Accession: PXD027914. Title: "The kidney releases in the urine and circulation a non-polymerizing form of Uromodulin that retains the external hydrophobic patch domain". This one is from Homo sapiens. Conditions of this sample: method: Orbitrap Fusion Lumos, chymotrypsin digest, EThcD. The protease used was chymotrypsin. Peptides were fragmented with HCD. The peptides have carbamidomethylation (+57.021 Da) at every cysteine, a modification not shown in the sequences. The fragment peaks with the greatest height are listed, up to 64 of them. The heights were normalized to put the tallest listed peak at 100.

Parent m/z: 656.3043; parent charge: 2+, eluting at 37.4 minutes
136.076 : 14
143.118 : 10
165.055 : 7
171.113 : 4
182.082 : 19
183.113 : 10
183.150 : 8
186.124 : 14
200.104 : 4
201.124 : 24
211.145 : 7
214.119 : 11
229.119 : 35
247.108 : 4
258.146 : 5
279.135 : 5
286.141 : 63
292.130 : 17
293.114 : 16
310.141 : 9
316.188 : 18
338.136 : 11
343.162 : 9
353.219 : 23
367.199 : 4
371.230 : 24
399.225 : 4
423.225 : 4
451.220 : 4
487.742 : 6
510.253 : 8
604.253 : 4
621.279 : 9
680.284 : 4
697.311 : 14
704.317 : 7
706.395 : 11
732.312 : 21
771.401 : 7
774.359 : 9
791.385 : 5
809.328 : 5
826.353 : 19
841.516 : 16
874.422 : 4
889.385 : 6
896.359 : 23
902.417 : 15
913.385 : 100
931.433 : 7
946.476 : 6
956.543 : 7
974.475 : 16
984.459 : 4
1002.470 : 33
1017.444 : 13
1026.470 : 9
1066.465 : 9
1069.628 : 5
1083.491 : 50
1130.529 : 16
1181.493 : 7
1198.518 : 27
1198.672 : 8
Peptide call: LDGLSERCAQY
Probability: 99%
Modifications: only the fixed ones
Precursor error: +1.2 ppm
Measured neutral mass: 1310.594 Da
Fragment assignments: 136.076 imm. Y | 143.118 int. GL-CO | 171.113 int. GL | 182.082 y(1) | 200.104 int. AQ | 201.124 a(2) | 229.119 b(2) | 258.146 a(3) | 286.141 b(3) | 292.130 y(2)-H2O | 293.114 y(2)-NH3 | 310.141 y(2) | 371.230 a(4) | 399.225 b(4) | 680.284 y(5)-NH3 | 697.311 y(5) | 771.401 b(7) | 809.328 y(6)-NH3 | 826.353 y(6) | 896.359 y(7)-NH3 | 913.385 y(7) | 931.433 b(8) | 974.475 a(9) | 984.459 b(9)-H2O | 1002.470 b(9) | 1026.470 y(8) | 1066.465 y(9)-NH3 | 1083.491 y(9) | 1130.529 b(10) | 1181.493 y(10)-NH3 | 1198.518 y(10)